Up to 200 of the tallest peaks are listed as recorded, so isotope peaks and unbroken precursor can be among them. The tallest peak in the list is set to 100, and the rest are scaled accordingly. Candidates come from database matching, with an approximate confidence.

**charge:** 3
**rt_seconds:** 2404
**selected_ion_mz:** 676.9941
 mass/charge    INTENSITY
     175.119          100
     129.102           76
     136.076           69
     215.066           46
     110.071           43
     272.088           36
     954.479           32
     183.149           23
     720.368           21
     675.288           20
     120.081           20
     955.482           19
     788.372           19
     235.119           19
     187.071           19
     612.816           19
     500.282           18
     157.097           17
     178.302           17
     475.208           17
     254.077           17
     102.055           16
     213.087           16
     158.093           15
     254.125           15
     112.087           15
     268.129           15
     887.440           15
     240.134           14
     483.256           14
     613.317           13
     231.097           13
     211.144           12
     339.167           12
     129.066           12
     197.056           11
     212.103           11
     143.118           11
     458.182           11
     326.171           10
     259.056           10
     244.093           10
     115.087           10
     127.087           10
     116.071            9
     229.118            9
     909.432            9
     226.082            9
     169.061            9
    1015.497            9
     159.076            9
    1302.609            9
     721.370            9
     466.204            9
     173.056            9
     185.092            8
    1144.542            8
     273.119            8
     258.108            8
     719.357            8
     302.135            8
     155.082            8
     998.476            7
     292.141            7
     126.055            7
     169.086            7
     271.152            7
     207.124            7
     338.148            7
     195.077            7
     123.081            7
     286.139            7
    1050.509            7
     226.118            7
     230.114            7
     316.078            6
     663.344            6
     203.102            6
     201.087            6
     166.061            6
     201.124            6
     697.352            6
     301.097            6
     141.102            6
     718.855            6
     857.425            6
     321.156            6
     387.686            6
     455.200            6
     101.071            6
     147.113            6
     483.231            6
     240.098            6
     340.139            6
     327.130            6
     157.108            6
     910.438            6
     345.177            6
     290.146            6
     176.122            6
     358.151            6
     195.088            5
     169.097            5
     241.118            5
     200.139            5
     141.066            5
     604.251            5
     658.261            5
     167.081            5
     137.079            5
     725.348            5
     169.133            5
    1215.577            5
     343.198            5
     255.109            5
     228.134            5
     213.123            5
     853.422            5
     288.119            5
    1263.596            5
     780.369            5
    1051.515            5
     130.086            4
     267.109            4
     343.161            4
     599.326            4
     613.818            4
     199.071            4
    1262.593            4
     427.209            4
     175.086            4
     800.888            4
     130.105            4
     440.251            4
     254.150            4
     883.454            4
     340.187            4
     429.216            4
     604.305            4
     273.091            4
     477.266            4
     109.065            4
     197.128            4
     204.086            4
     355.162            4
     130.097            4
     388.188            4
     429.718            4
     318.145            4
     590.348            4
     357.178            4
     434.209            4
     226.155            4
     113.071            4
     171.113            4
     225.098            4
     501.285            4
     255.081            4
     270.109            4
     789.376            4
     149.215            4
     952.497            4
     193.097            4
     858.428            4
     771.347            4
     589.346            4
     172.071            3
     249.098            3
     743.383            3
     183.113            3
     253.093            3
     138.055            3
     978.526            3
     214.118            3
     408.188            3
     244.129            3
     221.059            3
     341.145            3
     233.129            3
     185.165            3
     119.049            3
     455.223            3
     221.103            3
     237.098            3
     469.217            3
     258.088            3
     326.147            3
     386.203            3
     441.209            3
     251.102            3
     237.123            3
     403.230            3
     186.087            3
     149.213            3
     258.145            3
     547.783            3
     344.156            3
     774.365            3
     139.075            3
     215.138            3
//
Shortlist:
#1 GVEGVEGVSAEQVIAEHM(diox)R (confidence 85%)
#2 none of these (confidence 15%)
Chemical formula: C83H137N25O32S
Theoretical neutral mass: 2027.9582 Da
Mass error: +1.1 ppm
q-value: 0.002
Source protein: Calponin-homology (CH) domain-containing protein (O3P69_019218, A0AAW0SWZ8)
Position in protein: 125-143
Organism: Scylla paramamosain
Interpreted peaks: 101.071 = Q immonium, 102.055 = E immonium, 110.071 = H immonium, 112.087 = R-NH3 immonium, 129.102 = a2, 130.105 = a2 iso1, 157.097 = b2, 157.108 = y1-H2O, 158.093 = y1-NH3, 175.119 = y1, 176.122 = y1 iso1, 226.118 = GVS-H2O internal, 244.129 = GVS internal, 258.145 = a3, 268.129 = b3-H2O, 270.109 = SAE-H2O internal, 286.139 = b3, 288.119 = SAE internal, 338.148 = y2, 339.167 = EQV-H2O internal, 343.161 = b4, 357.178 = EQV internal, 458.182 = y3-NH3, 475.208 = y3, 604.251 = y4, 658.261 = y5-NH3, 675.288 = y5, 771.347 = y6-NH3, 788.372 = y6, 789.376 = y6 iso1, 887.440 = y7, 998.476 = y8-NH3, 1015.497 = y8, 1144.542 = y9, 1215.577 = y10, 1302.609 = y11

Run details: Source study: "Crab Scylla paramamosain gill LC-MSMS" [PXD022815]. The specimen is from Scylla paramamosain. Proteins were proteolysed with trypsin. The spectra come from Orbitrap Fusion Lumos, and fragmentation was by HCD.